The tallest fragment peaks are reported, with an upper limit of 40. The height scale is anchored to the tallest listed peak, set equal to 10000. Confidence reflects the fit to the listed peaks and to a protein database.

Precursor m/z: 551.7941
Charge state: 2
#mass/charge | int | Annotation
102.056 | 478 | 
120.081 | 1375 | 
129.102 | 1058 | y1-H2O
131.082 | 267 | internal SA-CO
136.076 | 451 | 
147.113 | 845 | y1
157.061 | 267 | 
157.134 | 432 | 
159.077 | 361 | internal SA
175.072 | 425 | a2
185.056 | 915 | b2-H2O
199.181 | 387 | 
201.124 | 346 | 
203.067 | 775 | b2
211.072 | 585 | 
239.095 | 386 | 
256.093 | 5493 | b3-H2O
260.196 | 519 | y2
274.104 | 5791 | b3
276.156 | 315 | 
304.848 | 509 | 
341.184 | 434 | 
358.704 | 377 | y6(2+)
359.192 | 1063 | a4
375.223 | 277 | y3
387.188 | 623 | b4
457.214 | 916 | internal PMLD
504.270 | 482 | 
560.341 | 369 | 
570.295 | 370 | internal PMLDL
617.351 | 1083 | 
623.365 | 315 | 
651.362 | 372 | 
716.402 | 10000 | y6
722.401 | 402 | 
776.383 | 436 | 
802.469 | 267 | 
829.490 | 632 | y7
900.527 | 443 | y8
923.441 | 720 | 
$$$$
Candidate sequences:
1) N[Deamidated]SAIPMLDLK (prob. 98%)
PTMs: deamidation on N1 | Precursor error: -0.3 ppm | Bond coverage: 6 of 9 | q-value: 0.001 | Neutral mass: 1101.574 Da | Order not fixed by the main ion series: N1-S2, P5-L7

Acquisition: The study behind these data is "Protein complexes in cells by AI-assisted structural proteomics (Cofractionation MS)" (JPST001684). The sample under study is from Bacillus subtilis subsp. subtilis str. 168. Experimental condition: strain: 168. Peptides were produced with trypsin as the protease. MS instrument: Q Exactive.